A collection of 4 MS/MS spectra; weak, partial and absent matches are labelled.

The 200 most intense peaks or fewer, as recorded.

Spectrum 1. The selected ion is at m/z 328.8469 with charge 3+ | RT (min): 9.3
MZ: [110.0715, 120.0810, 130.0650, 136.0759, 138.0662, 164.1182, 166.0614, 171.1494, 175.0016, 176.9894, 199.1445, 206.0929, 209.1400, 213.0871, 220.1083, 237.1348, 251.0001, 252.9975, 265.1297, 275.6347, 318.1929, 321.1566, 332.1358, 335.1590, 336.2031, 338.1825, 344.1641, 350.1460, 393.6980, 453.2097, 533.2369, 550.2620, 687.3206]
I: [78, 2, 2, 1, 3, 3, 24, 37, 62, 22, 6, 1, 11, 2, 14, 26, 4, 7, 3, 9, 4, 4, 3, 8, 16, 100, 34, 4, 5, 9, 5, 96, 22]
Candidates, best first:
* VVVHPDYR (99%)
Chemical formula: C45H69N13O12; Bonds covered: 5 of 7; Taxon: Homo sapiens; Observed mass: 983.519 Da; Residues whose order the peaks leave open: Y7-R8
What each peak is: y2 = 338.1825, y4 = 550.2620, immonium H = 110.0715, a2 = 171.1494, y5++ = 344.1641, int. VH = 237.1348, y5 = 687.3206, int. VVH = 336.2031, int. VH-CO = 209.1400, y3 = 453.2097, y4++ = 275.6347, y5-H2O++ = 335.1590, b2 = 199.1445, y4-NH3 = 533.2369, y6++ = 393.6980, y2-NH3 = 321.1566, int. HPD = 350.1460, int. PD = 213.0871, immonium Y = 136.0759

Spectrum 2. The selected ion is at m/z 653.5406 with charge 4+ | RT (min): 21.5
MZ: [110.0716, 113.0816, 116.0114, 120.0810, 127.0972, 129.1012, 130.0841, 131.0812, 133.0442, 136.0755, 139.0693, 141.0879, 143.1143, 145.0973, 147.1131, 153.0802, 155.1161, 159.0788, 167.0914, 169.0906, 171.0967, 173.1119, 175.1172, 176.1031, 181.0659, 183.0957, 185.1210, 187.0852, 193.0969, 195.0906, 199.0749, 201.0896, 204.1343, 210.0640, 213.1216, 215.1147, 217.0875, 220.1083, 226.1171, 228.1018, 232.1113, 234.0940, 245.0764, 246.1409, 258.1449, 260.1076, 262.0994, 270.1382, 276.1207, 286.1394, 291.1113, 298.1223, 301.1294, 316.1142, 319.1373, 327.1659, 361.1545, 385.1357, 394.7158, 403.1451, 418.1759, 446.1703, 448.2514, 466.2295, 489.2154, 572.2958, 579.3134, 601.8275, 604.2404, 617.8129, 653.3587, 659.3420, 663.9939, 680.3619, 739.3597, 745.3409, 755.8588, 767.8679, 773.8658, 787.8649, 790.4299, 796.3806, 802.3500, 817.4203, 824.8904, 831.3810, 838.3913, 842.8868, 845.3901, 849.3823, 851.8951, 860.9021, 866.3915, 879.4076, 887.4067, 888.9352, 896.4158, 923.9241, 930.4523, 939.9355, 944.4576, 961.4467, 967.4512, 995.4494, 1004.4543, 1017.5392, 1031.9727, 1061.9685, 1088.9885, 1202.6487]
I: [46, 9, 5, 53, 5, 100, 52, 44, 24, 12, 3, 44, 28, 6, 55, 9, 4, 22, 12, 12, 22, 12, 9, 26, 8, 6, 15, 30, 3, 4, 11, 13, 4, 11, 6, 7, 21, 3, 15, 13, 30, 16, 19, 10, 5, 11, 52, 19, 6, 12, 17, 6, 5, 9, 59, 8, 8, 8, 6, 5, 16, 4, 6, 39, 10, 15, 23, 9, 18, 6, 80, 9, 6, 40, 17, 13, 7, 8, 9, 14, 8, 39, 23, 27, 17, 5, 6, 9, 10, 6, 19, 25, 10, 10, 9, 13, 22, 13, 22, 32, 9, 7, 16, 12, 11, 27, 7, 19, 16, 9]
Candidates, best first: unidentified
Observed mass: 2610.133 Da

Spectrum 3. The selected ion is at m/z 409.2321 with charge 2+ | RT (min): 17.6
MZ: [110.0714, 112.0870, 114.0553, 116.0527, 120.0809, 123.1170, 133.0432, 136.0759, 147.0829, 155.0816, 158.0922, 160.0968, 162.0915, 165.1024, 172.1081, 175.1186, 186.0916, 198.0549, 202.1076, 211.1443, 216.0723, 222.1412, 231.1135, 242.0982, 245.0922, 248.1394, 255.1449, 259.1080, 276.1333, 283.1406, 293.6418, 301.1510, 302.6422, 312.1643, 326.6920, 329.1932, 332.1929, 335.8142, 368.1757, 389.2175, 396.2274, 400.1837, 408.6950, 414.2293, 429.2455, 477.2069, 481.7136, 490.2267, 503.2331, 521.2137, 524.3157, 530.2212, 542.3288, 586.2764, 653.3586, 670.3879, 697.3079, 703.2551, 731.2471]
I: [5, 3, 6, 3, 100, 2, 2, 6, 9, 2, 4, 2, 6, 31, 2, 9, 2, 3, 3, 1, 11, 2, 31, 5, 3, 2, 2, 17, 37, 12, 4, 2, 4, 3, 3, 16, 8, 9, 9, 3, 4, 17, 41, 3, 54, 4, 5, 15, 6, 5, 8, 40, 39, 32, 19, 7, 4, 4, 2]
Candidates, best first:
* FQLPGQK (50%)
* anything else (50%)
Observed mass: 816.450 Da
What each peak is: immonium F = 120.0809, y4 = 429.2455, y5 = 542.3288, b2 = 276.1333, y6-NH3 = 653.3586, b2-NH3 = 259.1080, int. PGQ = 283.1406, y3 = 332.1929, y6 = 670.3879, b3 = 389.2175, a2 = 248.1394, int. PG = 155.0816, int. LP = 211.1443

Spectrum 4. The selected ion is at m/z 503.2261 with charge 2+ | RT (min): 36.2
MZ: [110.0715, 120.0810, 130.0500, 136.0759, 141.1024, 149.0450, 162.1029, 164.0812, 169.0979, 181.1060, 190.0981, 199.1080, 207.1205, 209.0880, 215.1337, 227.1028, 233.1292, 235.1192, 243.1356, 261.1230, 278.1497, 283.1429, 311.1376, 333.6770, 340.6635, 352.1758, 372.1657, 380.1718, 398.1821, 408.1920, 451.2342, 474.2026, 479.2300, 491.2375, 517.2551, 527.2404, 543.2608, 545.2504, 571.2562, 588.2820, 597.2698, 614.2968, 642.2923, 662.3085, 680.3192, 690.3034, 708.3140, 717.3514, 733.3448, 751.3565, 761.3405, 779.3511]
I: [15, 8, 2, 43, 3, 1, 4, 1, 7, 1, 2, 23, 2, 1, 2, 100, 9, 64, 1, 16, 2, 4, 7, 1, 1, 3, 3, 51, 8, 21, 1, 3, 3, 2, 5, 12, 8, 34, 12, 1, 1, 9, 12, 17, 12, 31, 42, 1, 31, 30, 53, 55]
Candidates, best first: unassigned
Observed mass: 1004.438 Da

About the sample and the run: Source species: Homo sapiens. The digest was prepared with trypsin. These spectra were measured on Orbitrap Exploris 480.